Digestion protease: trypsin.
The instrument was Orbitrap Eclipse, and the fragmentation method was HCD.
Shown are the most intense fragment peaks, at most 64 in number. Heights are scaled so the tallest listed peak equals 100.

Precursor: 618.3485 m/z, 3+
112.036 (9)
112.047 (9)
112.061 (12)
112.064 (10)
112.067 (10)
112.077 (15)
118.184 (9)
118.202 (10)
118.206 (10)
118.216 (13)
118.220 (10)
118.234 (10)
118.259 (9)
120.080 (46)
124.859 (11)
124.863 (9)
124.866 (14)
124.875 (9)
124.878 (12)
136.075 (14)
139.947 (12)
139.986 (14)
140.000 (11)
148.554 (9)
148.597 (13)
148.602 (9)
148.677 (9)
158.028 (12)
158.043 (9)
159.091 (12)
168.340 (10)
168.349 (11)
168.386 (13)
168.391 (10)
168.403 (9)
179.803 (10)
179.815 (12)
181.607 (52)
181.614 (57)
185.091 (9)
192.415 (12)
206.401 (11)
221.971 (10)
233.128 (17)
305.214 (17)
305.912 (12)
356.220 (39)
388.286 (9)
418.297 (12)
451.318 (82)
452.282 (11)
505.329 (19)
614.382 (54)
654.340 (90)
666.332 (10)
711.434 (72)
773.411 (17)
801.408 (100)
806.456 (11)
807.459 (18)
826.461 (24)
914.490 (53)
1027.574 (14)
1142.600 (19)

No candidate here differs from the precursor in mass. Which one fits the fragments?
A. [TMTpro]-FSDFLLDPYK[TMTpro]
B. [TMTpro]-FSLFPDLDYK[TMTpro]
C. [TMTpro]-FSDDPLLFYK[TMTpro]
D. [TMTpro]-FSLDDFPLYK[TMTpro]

Answer: A ([TMTpro]-FSDFLLDPYK[TMTpro]).

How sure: 99%
Ions assigned: 801.408 b4; 654.340 b3; 451.318 y1; 711.434 y3; 614.382 y2; 914.490 b5; 120.080 immonium F; 356.220 y3(2+); 826.461 y4; 1142.600 b7; 305.214 intact tag; 773.411 a4; 136.075 immonium Y; 1027.574 b6; 452.282 b1